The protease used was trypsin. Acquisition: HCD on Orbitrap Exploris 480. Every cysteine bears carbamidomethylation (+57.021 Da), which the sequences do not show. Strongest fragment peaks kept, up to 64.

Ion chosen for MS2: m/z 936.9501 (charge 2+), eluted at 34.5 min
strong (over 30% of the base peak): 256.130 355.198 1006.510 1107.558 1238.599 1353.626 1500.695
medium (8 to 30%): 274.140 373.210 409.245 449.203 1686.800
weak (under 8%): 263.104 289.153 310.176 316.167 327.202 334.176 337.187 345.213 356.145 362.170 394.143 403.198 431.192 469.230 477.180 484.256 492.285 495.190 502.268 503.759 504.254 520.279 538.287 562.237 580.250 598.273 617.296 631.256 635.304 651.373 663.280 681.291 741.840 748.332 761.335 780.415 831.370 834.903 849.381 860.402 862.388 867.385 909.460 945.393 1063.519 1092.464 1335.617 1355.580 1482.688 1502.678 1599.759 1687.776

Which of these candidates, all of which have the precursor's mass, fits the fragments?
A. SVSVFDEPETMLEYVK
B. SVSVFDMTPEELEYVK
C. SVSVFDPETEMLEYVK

B fits best.

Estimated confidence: 0.99
Annotated peaks:
409.245	y3
538.287	y4
651.373	y5
780.415	y6
909.460	y7
1006.510	y8
503.759	y8++
1107.558	y9
1238.599	y10
1353.626	y11
1500.695	y12
1599.759	y13
1686.800	y14
274.140	b3
373.210	b4
520.279	b5
635.304	b6
867.385	b8
1335.617	b12
1482.688	y12-H2O
741.840	y12-H2O++
834.903	y14-H2O++
256.130	b3-H2O
355.198	b4-H2O
502.268	b5-H2O
617.296	b6-H2O
748.332	b7-H2O
849.381	b8-H2O
345.213	a4
492.285	a5
263.104	internal-FD
316.167	internal-SVF-H2O
334.176	internal-SVF
356.145	internal-PEE
362.170	internal-VFD
394.143	internal-FDM
449.203	internal-SVFD
469.230	internal-PEEL
495.190	internal-FDMT
598.273	internal-PEELE
761.335	internal-PEELEY